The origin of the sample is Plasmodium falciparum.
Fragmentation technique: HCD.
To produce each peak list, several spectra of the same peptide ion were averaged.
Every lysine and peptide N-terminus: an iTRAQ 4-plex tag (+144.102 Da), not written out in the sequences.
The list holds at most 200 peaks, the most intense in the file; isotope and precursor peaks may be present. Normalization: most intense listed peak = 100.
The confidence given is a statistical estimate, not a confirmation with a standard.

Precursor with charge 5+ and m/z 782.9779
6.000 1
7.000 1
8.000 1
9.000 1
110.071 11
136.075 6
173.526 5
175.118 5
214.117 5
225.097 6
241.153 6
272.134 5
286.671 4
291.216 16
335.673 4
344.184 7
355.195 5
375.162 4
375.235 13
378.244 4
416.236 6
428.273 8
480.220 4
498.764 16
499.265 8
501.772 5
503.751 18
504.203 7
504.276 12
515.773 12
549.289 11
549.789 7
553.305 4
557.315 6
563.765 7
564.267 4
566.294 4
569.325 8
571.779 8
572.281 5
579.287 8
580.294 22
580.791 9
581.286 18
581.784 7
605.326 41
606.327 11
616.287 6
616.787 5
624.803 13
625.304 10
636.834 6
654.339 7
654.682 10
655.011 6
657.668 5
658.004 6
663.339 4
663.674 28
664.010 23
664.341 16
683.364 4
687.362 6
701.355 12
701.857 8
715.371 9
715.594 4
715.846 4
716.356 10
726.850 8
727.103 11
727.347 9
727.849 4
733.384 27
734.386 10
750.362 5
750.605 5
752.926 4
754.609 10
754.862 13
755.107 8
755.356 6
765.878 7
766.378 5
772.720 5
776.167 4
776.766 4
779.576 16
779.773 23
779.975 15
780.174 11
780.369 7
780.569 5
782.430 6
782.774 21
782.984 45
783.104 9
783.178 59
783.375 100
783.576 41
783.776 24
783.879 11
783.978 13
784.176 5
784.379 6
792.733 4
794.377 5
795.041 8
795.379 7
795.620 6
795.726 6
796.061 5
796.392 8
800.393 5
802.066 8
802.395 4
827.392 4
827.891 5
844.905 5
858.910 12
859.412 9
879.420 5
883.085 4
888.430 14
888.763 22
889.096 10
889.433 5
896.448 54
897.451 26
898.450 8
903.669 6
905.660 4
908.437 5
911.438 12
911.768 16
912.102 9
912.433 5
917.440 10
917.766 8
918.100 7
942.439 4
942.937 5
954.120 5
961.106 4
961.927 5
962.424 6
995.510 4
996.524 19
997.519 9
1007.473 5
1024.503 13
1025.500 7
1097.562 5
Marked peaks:
| m/z | ion |
|---|---|
| 110.071 | imm H |
| 136.075 | imm Y |
| 175.118 | y1 |
| 225.097 | int. SH |
| 272.134 | int. DR |
| 286.671 | b3++ |
| 335.673 | b4-NH3++ |
| 344.184 | b4++ |
| 375.235 | y3 |
| 416.236 | b2 |
| 503.751 | y8-H2O++ |
| 504.276 | y4 |
| 515.773 | b7++ |
| 571.779 | b8-NH3++ |
| 572.281 | b8-NH3++ M+1 |
| 580.294 | b8++ |
| 580.791 | b8++ M+1 |
| 581.286 | y9++ |
| 581.784 | y9++ M+1 |
| 605.326 | y5 |
| 606.327 | y5 M+1 |
| 616.287 | y10-NH3++ |
| 616.787 | y10-NH3++ M+1 |
| 624.803 | y10++ |
| 625.304 | y10++ M+1 |
| 636.834 | b9++ |
| 663.674 | b14+++ |
| 664.010 | b14+++ M+1 |
| 664.341 | b14+++ M+2 |
| 687.362 | b4 |
| 701.355 | b10++ |
| 701.857 | b10++ M+1 |
| 715.371 | y6-H2O |
| 716.356 | y6-NH3 |
| 733.384 | y6 |
| 734.386 | y6 M+1 |
| 765.878 | b11++ |
| 766.378 | b11++ M+1 |
| 772.720 | b17+++ |
| 779.576 | precursor-NH3^5 |
| 779.773 | precursor-NH3^5 M+1 |
| 779.975 | precursor-NH3^5 M+2 |
| 780.174 | precursor-NH3^5 M+3 |
| 782.984 | precursor^5 |
| 783.178 | precursor^5 M+1 |
| 783.375 | precursor^5 M+2 |
| 783.576 | precursor^5 M+3 |
| 794.377 | b12++ |
| 858.910 | b13++ |
| 859.412 | b13++ M+1 |
| 879.420 | y7-NH3 |
| 888.430 | b20+++ |
| 888.763 | b20+++ M+1 |
| 889.096 | b20+++ M+2 |
| 889.433 | b20+++ M+3 |
| 896.448 | y7 |
| 897.451 | y7 M+1 |
| 898.450 | y7 M+2 |
| 917.440 | b21+++ |
| 917.766 | b21+++ M+1 |
| 918.100 | b21+++ M+2 |
| 961.106 | y23+++ |
| 961.927 | y16++ |
| 962.424 | y16++ M+1 |
| 1007.473 | y8-NH3 |
| 1024.503 | y8 |
| 1025.500 | y8 M+1 |
Shortlist:
- RDRDTLEEIEEGEKPTESMESHQYQTEVTR (99%)
Formula: C156[13C]6H260N46[15N]2O62S
Calculated monoisotopic mass: 3909.8530 Da
Matched intensity: 63%
Bonds covered: 21 of 29
Order taken from the database: R1-D2, T5-E7, P15-E17, S18-E20, V28-T29